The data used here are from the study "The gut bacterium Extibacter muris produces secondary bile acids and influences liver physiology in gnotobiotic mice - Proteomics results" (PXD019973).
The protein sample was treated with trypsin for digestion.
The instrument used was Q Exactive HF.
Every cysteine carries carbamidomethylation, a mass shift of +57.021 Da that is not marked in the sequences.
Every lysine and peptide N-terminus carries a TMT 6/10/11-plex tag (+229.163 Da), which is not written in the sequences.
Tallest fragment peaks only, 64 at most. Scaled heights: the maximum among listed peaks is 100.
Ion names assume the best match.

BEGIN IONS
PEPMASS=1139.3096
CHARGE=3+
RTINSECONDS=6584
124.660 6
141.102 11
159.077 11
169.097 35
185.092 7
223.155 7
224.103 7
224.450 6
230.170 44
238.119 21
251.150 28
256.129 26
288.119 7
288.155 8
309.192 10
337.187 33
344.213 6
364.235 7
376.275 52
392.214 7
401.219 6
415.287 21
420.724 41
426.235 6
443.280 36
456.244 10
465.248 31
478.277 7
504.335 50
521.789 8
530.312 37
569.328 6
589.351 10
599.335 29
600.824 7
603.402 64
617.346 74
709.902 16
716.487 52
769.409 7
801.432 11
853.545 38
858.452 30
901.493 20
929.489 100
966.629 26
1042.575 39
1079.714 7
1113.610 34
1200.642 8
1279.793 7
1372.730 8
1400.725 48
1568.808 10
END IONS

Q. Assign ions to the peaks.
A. 376.275 is y1 +K, 504.335 is y2 +Q, 603.402 is y3 +V, 716.487 is y4 +L, 853.545 is y5 +H, 966.629 is y6 +L, 1079.714 is y7 +L, 1279.793 is y9 +AE, 344.213 is b2 +GG, 443.280 is b3 +V, 530.312 is b4 +S, 617.346 is b5 +S, 801.432 is b7 +PS, 858.452 is b8 +G, 929.489 is b9 +A, 1042.575 is b10 +L, 1113.610 is b11 +A, 1200.642 is b12 +S, 1400.725 is b14 +AE, 1568.808 is b16 +PA, 599.335 is b5-H2O, 415.287 is a3, 589.351 is a5, 901.493 is a9, 1372.730 is a14, 141.102 is internal-PA-CO, 159.077 is internal-AS, 169.097 is internal-PA, 185.092 is internal-SP, 223.155 is internal-LH-CO, 238.119 is internal-PAS-H2O, 251.150 is internal-LH, 256.129 is internal-PAS, 288.119 is internal-SAE, 288.155 is internal-SVT, 337.187 is internal-PAPA, 364.235 is internal-LLH, 426.235 is internal-PSGAL, 456.244 is internal-PASVT, 478.277 is internal-HLVQ, 569.328 is internal-PASVTL, 230.170 is cleaved tag

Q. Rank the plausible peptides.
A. GGVSSPSGALASAEPAPASVTLAELLHLVQK
Match confidence: 0.99

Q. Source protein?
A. Peroxisomal biogenesis factor 39 (Pex39, Q9D727), residues 11 to 41.

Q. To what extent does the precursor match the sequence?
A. The calculated m/z comes out at 1139.3115, for an error of -1.7 ppm.

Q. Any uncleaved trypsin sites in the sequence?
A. No site was missed.

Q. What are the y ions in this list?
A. y1, y2, y3, y4, y5, y6, y7 and y9.